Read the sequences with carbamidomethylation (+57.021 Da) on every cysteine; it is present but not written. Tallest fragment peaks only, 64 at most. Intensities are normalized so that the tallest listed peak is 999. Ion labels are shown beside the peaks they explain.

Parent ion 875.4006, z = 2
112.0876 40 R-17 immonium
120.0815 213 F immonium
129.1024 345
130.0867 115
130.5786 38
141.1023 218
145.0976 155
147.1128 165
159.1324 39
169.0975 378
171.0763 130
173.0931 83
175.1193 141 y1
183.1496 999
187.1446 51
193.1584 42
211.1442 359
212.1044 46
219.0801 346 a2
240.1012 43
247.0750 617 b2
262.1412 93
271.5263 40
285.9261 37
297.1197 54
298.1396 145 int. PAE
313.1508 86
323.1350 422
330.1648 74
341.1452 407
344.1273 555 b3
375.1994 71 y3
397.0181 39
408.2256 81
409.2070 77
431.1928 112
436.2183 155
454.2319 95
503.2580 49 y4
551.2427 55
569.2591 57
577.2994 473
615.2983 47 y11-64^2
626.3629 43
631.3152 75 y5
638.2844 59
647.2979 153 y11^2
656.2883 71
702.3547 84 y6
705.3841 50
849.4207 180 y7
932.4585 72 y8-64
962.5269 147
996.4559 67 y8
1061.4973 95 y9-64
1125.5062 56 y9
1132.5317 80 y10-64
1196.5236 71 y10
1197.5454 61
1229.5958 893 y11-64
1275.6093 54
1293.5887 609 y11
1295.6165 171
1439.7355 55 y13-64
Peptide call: DMPIPAEM(+15.99)FAQQAER
Confidence: almost certain
Modifications: oxidation on M8; Calculated mass: 1748.7862 Da; Precursor error: +0.3 ppm; Bonds covered: 12 of 14; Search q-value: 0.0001; Protein: Trigger factor (tig, Q0KBK5); Precursor neutral mass: 1748.787 Da

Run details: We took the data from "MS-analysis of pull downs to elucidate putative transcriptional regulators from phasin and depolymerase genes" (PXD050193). The sample material stems from Cupriavidus necator H16. Biotinylated promoter DNA on streptavidin magnetic beads pulled down proteins from French-press lysates. Eluates were separated by SDS-PAGE, then in-gel reduced, alkylated and trypsin-digested, and desalted on C18 StageTips. Analysis used a 50 cm C18 nanoLC column on a Q Exactive HF, DDA top10 HCD. Sample conditions: strain: Re2058/pCB113 (derived from H16); material: promoter pull-down eluate from crude protein extract; medium: mineral salts medium with canola oil and urea; treatment: promoter DNA pull-down. The proteins underwent trypsin digestion. Instrument | Q Exactive HF. Peaks come from MaxQuant's processed lists, in which most multiply charged fragments are given as 1+.